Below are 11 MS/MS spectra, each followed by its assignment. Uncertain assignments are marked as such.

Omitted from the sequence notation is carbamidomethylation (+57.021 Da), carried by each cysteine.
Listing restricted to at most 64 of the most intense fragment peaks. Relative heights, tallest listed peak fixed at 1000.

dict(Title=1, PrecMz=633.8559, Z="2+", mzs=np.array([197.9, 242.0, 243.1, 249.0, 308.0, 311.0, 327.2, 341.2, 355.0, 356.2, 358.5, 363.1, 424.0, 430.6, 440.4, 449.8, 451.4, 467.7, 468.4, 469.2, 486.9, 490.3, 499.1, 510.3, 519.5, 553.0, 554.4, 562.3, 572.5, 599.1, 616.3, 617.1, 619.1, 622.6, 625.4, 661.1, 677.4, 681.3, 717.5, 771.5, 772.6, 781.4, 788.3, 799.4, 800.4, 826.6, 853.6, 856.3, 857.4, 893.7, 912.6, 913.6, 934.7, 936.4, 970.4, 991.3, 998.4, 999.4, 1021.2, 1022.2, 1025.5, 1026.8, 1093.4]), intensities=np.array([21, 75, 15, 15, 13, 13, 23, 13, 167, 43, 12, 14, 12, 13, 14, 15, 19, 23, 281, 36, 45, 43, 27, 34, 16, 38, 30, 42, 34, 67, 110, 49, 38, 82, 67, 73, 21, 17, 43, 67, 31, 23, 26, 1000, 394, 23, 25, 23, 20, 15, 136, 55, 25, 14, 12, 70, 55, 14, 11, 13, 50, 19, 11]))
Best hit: (+26.02)-TNIIPVIEDAR (40%) or (+26.02)-TNIIPVLEDAR (40%)
Measured neutral mass: 1265.697 Da
Marked peaks for the first candidate:
242.0 → b2
327.2 → a3
355.0 → b3
356.2 → b3 iso1
468.4 → b4
469.2 → b4 iso1
490.3 → y4
781.4 → y7-H2O
799.4 → y7
800.4 → y7 iso1
912.6 → y8
913.6 → y8 iso1
1025.5 → y9

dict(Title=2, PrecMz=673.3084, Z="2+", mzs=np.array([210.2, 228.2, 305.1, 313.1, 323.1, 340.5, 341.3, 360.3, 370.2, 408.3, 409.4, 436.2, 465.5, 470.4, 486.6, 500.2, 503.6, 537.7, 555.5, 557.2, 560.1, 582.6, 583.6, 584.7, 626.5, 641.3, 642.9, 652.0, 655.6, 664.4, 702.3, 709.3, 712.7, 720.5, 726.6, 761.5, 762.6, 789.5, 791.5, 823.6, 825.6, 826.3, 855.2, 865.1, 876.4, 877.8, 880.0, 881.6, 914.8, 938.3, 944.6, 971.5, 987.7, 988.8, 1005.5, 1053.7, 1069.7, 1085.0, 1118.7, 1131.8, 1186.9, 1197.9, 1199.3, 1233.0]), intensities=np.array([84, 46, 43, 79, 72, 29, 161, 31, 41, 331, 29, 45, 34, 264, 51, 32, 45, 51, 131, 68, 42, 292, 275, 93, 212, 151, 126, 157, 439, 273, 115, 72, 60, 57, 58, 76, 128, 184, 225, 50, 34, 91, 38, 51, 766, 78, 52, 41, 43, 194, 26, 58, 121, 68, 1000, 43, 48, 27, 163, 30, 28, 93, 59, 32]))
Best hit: (+42.01)-NALESYAFNM(+15.99)K (90%)
PTMs: acetylation on the N-terminus and oxidation on M10; Elemental formula: C59H88N14O20S; Matched intensity: 49%; Measured neutral mass: 1344.602 Da
Marked peaks:
210.2 → b2-H2O
228.2 → b2
341.3 → b3
408.3 → y3
409.4 → y3 iso1
470.4 → b4
555.5 → y4
626.5 → y5
664.4 → precursor-H2O 2+
720.5 → b6
789.5 → y6
791.5 → b7
876.4 → y7
1005.5 → y8
1118.7 → y9

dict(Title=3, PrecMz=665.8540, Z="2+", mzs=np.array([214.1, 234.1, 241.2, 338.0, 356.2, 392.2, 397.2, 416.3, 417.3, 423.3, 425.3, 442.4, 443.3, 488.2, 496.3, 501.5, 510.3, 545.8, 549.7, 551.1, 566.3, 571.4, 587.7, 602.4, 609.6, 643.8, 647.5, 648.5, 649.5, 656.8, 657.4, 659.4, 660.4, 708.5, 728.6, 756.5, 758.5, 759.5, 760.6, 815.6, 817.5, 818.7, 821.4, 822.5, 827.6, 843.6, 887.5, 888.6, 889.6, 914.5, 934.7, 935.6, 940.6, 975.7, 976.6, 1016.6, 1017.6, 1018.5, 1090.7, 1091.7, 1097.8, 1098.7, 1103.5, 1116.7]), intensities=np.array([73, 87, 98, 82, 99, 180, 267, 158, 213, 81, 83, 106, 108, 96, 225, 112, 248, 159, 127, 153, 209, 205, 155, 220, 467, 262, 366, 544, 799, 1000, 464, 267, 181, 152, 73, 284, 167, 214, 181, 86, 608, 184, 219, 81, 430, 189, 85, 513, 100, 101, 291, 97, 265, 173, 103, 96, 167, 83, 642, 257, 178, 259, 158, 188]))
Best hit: (+26.02)-ITDSAGHILYSK (45%)
Measured neutral mass: 1329.693 Da
Marked peaks:
234.1 → y2
241.2 → b2
356.2 → b3
397.2 → y3
425.3 → b4-H2O
443.3 → b4
496.3 → b5-H2O
510.3 → y4
545.8 → y10 2+
571.4 → b6
656.8 → precursor-H2O 2+
708.5 → b7
817.5 → y7
818.7 → y7 iso1
821.4 → b8
822.5 → b8 iso1
888.6 → y8
889.6 → y8 iso1
934.7 → b9
935.6 → b9 iso1
975.7 → y9
976.6 → y9 iso1
1090.7 → y10
1091.7 → y10 iso1

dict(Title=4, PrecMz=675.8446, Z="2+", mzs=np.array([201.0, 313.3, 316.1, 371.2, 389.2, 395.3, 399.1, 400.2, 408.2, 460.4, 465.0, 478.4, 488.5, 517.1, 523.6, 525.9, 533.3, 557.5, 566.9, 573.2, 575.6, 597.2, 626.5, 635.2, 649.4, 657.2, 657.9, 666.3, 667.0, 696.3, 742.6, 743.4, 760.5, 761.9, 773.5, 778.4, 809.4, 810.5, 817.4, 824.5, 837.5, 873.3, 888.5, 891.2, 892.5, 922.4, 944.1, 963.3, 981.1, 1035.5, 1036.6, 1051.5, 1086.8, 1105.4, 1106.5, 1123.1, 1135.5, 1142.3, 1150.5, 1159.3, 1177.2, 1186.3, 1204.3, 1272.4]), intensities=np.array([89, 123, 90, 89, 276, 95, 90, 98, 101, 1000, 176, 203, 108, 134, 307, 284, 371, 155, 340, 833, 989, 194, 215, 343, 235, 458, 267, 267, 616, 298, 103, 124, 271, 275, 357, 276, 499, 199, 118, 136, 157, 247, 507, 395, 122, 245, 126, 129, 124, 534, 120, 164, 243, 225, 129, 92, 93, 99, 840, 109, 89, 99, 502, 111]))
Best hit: SLDM(+15.99)DSIIAE(+14.02)VK (90%)
PTMs: oxidation on M4 and methylation on E10; Elemental formula: C57H99N13O22S; Matched intensity: 49%; Taxon: Homo sapiens; Measured neutral mass: 1349.675 Da
Marked peaks:
201.0 → b2
316.1 → b3
371.2 → y3-H2O
389.2 → y3
460.4 → y4
573.2 → y5
575.6 → y10 2+
667.0 → precursor-H2O 2+
773.5 → y7
778.4 → b7
873.3 → b8-H2O
888.5 → y8
891.2 → b8
1035.5 → y9
1036.6 → y9 iso1
1105.4 → b10
1106.5 → b10 iso1
1150.5 → y10
1204.3 → b11

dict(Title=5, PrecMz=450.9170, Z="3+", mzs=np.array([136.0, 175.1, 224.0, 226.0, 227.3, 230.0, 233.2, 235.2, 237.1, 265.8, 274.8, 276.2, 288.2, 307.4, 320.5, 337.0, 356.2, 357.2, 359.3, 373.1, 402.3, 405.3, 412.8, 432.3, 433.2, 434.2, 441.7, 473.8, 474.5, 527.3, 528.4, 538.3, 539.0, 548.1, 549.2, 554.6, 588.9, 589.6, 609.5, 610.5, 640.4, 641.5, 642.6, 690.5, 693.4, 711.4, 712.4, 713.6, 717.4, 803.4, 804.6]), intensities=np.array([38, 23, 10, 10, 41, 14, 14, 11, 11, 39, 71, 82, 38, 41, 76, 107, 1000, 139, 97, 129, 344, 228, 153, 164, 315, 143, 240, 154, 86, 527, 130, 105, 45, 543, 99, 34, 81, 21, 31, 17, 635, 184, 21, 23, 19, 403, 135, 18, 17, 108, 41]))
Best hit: RISGLIYE(+14.02)ETR (90%)
PTMs: methylation on E8; Elemental formula: C59H99N17O19; Matched intensity: 63%; Taxon: Homo sapiens; Measured neutral mass: 1349.729 Da
Marked peaks:
136.0 → Imm-Y
175.1 → y1
274.8 → y4 2+
276.2 → y2
356.2 → y5 2+
402.3 → b7 2+
405.3 → y3
412.8 → y6 2+
473.8 → b8 2+
527.3 → b5
528.4 → b5 iso1
538.3 → b9 2+
588.9 → b10 2+ or y10-H2O 2+
640.4 → b6
641.5 → b6 iso1
711.4 → y5
712.4 → y5 iso1
803.4 → b7
804.6 → b7 iso1

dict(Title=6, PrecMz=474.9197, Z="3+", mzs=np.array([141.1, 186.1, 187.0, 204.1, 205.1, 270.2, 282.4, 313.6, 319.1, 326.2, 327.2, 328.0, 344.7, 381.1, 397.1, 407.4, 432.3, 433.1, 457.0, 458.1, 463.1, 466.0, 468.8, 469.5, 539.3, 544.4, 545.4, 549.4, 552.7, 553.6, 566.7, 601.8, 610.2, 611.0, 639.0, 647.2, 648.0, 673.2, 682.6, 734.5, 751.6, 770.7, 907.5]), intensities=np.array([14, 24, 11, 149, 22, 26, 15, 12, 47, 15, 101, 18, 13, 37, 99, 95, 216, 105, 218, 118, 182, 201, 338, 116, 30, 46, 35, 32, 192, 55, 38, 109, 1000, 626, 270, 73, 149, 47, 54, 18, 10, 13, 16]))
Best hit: RRPENPKPQ(+0.98)DGK (90%) or RRPEN(+0.98)PKPQDGK (5%)
PTMs: deamidation on Q9; Elemental formula: C59H99N21O20; Matched intensity: 46%; Taxon: Homo sapiens; Measured neutral mass: 1421.737 Da
Marked peaks for the first candidate:
186.1 → y2-H2O
204.1 → y2
270.2 → b4 2+
319.1 → y3
327.2 → b5 2+
407.4 → b10 3+
468.8 → precursor-H2O 3+
539.3 → b4
552.7 → b9 2+
610.2 → b10 2+
639.0 → b11 2+
673.2 → y6

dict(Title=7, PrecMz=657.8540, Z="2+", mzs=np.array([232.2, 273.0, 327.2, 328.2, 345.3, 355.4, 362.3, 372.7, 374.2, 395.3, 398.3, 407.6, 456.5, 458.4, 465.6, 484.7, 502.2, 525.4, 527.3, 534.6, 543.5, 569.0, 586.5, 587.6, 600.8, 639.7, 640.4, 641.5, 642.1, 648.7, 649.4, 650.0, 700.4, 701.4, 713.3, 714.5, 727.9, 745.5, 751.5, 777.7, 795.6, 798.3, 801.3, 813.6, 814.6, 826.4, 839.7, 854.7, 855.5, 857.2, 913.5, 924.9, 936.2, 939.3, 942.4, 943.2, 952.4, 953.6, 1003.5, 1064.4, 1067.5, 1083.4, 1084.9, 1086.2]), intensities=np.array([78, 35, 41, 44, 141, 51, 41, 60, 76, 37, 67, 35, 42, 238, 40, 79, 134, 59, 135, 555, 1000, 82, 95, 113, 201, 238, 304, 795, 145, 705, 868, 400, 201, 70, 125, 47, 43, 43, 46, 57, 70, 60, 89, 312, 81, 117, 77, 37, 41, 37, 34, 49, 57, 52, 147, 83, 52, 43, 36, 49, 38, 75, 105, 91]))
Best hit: none found
Measured neutral mass: 1313.693 Da

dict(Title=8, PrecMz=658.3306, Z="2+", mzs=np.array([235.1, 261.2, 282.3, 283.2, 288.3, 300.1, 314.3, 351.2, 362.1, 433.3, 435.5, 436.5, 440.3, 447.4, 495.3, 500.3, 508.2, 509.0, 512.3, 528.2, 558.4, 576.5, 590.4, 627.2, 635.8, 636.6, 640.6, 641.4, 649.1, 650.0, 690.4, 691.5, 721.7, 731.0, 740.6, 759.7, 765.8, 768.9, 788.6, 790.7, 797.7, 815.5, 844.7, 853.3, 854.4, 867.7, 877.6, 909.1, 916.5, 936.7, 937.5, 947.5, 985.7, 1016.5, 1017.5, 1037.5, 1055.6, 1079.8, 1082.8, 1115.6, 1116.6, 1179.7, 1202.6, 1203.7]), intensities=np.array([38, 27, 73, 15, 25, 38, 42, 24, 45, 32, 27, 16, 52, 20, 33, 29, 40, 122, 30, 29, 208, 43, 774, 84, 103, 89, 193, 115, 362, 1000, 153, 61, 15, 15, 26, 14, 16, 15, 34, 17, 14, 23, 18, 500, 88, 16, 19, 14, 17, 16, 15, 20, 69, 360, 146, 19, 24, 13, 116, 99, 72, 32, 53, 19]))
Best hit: ISVYYNE(+14.02)ATGGK (90%)
PTMs: methylation on E7; Elemental formula: C59H90N14O20; Matched intensity: 44%; Taxon: Homo sapiens; Measured neutral mass: 1314.647 Da
Marked peaks:
261.2 → y3
282.3 → b3-H2O
300.1 → b3
362.1 → y4
433.3 → y5
509.0 → y9 2+
558.4 → y10 2+ or y6-H2O
576.5 → y6
649.1 → precursor-H2O 2+
690.4 → y7
691.5 → y7 iso1
740.6 → b6
853.3 → y8
854.4 → y8 iso1
1016.5 → y9
1017.5 → y9 iso1
1037.5 → b9-H2O
1055.6 → b9
1115.6 → y10
1116.6 → y10 iso1
1202.6 → y11
1203.7 → y11 iso1

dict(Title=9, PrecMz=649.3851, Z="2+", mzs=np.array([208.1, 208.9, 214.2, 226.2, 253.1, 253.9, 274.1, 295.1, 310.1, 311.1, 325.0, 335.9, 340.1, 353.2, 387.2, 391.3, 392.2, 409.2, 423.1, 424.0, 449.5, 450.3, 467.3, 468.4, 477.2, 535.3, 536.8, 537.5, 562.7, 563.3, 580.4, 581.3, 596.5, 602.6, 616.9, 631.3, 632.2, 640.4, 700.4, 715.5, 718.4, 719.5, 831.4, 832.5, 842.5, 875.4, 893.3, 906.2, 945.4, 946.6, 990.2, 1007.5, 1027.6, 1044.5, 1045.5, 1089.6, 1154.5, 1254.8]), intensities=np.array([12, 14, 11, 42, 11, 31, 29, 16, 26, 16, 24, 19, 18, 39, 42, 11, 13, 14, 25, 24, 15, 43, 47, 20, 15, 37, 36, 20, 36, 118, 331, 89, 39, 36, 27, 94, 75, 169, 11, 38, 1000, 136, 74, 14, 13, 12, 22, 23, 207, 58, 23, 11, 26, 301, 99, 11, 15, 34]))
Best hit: (+26.02)-QVVNIPSFIVR (80%)
Measured neutral mass: 1296.756 Da
Marked peaks:
226.2 → a2
274.1 → y2
325.0 → a3
353.2 → b3
387.2 → y3
450.3 → b4-NH3
467.3 → b4
563.3 → b5-NH3 or y10-H2O 2+
580.4 → b5
581.3 → b5 iso1
640.4 → precursor-H2O 2+
700.4 → y6-H2O
718.4 → y6
719.5 → y6 iso1
831.4 → y7
832.5 → y7 iso1
945.4 → y8
946.6 → y8 iso1
1027.6 → y9-NH3
1044.5 → y9
1045.5 → y9 iso1

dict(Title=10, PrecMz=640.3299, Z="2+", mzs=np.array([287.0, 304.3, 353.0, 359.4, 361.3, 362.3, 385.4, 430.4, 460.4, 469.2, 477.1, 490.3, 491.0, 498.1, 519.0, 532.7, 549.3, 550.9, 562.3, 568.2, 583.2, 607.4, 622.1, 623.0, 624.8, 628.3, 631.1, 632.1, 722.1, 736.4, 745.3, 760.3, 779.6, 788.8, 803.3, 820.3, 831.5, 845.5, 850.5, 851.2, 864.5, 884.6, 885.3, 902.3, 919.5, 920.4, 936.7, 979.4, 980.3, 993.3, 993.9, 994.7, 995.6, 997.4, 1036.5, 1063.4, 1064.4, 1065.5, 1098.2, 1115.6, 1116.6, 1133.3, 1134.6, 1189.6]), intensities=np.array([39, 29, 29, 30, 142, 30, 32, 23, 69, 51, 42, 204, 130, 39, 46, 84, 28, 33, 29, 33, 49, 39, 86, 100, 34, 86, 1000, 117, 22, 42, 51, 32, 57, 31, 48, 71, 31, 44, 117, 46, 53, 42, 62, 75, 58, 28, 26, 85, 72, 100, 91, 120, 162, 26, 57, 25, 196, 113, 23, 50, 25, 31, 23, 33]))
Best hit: TNAE(+14.02)NEFVTIK (85%)
PTMs: methylation on E4; Elemental formula: C56H90N14O20; Matched intensity: 45%; Taxon: Homo sapiens; Measured neutral mass: 1278.645 Da
Marked peaks:
304.3 → y5 2+
361.3 → y3
362.3 → y3 iso1
460.4 → y4
532.7 → y9 2+
607.4 → y5
631.1 → precursor-H2O 2+
736.4 → y6
803.3 → b7-NH3
820.3 → b7
850.5 → y7
902.3 → b8-NH3
919.5 → b8
920.4 → b8 iso1
1064.4 → y9
1065.5 → y9 iso1
1115.6 → b10-H2O

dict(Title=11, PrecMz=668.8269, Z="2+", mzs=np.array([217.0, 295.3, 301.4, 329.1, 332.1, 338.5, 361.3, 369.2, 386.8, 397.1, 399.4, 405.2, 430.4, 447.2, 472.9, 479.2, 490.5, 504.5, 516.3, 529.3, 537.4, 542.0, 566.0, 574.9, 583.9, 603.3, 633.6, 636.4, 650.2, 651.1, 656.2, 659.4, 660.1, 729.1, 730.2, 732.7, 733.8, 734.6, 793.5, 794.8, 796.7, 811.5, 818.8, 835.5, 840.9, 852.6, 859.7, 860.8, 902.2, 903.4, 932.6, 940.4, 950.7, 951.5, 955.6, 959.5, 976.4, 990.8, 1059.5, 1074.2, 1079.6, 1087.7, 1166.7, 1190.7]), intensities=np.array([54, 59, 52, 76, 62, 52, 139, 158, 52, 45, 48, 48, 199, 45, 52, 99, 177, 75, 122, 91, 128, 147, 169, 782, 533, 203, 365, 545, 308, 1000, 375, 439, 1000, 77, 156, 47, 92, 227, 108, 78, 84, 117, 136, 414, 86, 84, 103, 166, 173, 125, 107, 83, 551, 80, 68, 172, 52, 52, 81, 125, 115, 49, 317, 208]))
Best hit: GLSEDTTE(+14.02)ETLK (60%) or GLSEDTTEE(+14.02)TLK (30%)
Taxon: Homo sapiens; Measured neutral mass: 1335.639 Da
Marked peaks for the first candidate:
361.3 → y3
369.2 → b4-H2O
490.5 → y4
583.9 → y10 2+
603.3 → b6
633.6 → y5
660.1 → precursor-H2O 2+
734.6 → y6
835.5 → y7
932.6 → y8-H2O
950.7 → y8
976.4 → b9
1059.5 → b10-H2O
1079.6 → y9
1166.7 → y10
1190.7 → b11

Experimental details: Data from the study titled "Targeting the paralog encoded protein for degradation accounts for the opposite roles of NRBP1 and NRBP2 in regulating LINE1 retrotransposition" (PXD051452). Source organism: Homo sapiens. CHAPS lysis, anti-NRBP1/2 or IgG immunoprecipitation on Protein G Dynabeads, 4–12% Bis-Tris gel, in-gel trypsin digestion; nanoLC C18 on LTQ Orbitrap XL (TOP5) or Orbitrap Elite (TOP25), data-dependent acquisition. The proteins had been digested by trypsin. Fragment tolerance: 0.5 m/z.